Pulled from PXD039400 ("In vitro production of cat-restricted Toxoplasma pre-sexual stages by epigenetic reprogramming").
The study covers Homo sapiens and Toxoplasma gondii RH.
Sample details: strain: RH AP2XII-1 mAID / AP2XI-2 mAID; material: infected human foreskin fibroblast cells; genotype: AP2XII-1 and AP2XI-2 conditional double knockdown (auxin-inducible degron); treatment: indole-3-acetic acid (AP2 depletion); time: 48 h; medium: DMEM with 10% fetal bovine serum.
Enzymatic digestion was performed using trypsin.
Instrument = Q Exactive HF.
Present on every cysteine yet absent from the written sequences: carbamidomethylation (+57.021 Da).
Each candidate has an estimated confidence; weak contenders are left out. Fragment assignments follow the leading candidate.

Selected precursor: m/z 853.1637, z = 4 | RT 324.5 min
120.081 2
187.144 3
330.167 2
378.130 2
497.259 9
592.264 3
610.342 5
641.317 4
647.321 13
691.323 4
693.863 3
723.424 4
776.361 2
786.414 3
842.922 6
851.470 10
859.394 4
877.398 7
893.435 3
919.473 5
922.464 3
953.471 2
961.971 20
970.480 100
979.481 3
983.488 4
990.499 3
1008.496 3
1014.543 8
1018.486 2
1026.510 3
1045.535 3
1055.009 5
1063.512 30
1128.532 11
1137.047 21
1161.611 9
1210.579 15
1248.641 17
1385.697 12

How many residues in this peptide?
30 amino acid residues.

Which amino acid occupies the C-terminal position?
The residue is arginine (R).

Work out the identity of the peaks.
120.081 immonium F, 187.144 a2, 330.167 b3, 378.130 int. DFD, 497.259 y4, 592.264 b5, 610.342 y5, 647.321 y17(3+), 691.323 b6, 723.424 y6, 842.922 y14(2+), 851.470 y7, 859.394 b8-H2O, 877.398 b8, 893.435 y15(2+), 961.971 y17-NH3(2+), 970.480 y17(2+), 1014.543 y8, 1055.009 y19-NH3(2+), 1063.512 y19(2+), 1128.532 y20-NH3(2+), 1137.047 y20(2+), 1161.611 y9, 1210.579 y21(2+), 1248.641 y10, 1385.697 y11

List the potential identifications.
TLDFDVGEIFFGEPGTNGQHSFYQLIHQGR
Probability: 99%

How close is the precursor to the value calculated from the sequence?
The error is +2.7 ppm relative to the theoretical m/z of 853.1614.